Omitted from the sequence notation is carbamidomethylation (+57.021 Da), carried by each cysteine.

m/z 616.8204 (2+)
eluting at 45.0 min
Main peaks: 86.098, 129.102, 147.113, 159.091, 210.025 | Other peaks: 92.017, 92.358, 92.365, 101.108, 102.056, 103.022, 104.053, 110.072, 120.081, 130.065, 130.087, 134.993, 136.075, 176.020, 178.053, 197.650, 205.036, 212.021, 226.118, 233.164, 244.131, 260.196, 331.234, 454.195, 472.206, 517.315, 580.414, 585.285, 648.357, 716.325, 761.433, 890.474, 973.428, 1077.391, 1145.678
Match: [Acetyl]-GDKELMWALK, almost certain
Chemical formula: C56H89N13O16S | Calculated mass: 1231.6271 Da | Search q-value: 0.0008 | Observed mass: 1231.626 Da | Stretches of unproven order: G1-K3
Assigned peaks:
129.102  y1-18
86.098  imm(L/I)
147.113  y1
159.091  imm(W)
130.087  y1-17
260.196  y2
472.206  b4
517.315  y4
761.433  y6
890.474  y7
331.234  y3
648.357  y5
585.285  b5
716.325  b6
454.195  b4-18
102.056  imm(E)
973.428  b8
104.053  imm(M)
101.108  imm(K)
244.131  int DK

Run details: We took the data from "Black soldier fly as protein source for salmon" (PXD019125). The sample originates from Salmo salar. Experimental condition: material: skin mucus; time: 7 weeks of feeding. Digestion: trypsin. Spectra were acquired by HCD fragmentation; the instrument was Q Exactive.